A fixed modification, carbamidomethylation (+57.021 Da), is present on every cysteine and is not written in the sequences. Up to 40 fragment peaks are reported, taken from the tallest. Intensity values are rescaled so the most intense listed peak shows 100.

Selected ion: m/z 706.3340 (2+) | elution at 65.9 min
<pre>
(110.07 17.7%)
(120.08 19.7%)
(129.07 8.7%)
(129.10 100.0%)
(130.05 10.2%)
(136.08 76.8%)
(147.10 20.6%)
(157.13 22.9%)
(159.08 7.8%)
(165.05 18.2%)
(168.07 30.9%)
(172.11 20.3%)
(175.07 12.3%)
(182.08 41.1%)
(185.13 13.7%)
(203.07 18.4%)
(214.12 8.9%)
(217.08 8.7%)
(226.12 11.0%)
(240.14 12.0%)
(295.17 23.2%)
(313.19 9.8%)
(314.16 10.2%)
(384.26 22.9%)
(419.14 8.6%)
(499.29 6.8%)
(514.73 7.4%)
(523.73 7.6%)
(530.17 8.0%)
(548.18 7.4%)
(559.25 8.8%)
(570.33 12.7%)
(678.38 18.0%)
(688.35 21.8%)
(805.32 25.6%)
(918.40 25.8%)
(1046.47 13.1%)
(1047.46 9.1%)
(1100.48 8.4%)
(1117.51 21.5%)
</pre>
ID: DSDTEKELQALY
P(correct): 0.99
PTMs: none
Molecular formula: C60H94N14O25
Calculated mass: 1410.6515 Da
Error: +1.4 ppm
Bonds covered: 8 of 11
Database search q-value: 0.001
Species: Homo sapiens
Observed mass: 1410.653 Da
Annotation:
| m/z | ion |
|---|---|
| 182.08 | y1 |
| 295.17 | y2 |
| 203.07 | b2 |
| 419.14 | b4 |
| 548.18 | b5 |
| 805.32 | b7 |
| 918.40 | b8 |
| 1046.47 | b9 |
| 523.73 | b9(2+) |
| 1117.51 | b10 |
| 559.25 | b10(2+) |
| 530.17 | b5-H2O |
| 514.73 | b9-H2O(2+) |
| 1100.48 | b10-NH3 |
| 175.07 | a2 |
| 157.13 | int(AL-CO) |
| 185.13 | int(AL) |
| 217.08 | int(DT) |
| 313.19 | int(LQA) |
| 499.29 | int(KELQ) |
| 136.08 | immonium Y |

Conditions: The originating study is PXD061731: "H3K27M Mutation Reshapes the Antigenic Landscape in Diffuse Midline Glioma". Origin (species): Homo sapiens. Experimental condition: strain: BT245; material: cells; genotype: H3K27M knockout (mutant H3F3A allele disrupted); health: diffuse midline glioma, H3K27-altered; treatment: untreated; medium: tumour stem medium; extract: HLA class I immunoprecipitation (W6/32). The peptides were not produced by a protease digestion step. Precursors were fragmented using HCD; instrument: Orbitrap Exploris 480.